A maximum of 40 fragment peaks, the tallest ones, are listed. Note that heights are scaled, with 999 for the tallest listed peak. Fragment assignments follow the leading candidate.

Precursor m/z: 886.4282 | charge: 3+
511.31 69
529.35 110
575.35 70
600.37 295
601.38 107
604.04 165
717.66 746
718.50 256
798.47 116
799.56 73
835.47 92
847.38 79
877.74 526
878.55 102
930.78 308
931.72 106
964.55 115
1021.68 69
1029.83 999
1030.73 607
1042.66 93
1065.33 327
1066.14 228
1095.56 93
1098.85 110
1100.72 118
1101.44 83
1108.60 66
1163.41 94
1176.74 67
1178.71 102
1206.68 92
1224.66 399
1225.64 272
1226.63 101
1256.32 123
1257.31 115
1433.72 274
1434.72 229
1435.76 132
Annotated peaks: 511.31 -> b6-H2O | 529.35 -> b6 | 575.35 -> y5 | 600.37 -> b7 | 601.38 -> b7 M+1 | 604.04 -> b13-H2O++ | 717.66 -> y12++ | 798.47 -> b9 | 799.56 -> b9 M+1 | 835.47 -> y7 | 847.38 -> b17++ | 930.78 -> y16++ | 964.55 -> y8 | 1029.83 -> y18++ | 1065.33 -> y19++ | 1095.56 -> y9 | 1098.85 -> b21++ | 1100.72 -> y20++ | 1163.41 -> b22++ | 1224.66 -> b13 | 1225.64 -> b13 M+1 | 1256.32 -> b24++ | 1433.72 -> y12
Likeliest peptide: IDASAAAPTPETVPLQMEMEIEGEK (good)
PTMs: none; Elemental formula: C113H185N27O42S2; Monoisotopic mass: 2656.2612 Da; Precursor mass error: +0.6 ppm; Explained intensity: 63%; Bond coverage: 12 of 24; Observed mass: 2656.263 Da; Residues the ladder does not order: I1-A5, P8-T9, P10-V13, P14-Q16, M19-E20, G23-E24

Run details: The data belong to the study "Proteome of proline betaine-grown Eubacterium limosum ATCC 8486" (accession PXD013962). The sample is from Eubacterium limosum. The sample: strain: ATCC 8486; material: cells; medium: defined medium with 50 mM proline betaine; treatment: growth substrate proline betaine. The sample was digested using trypsin. Measurements were performed with Orbitrap Fusion as the instrument. Fragment m/z values are accurate only to about 0.5.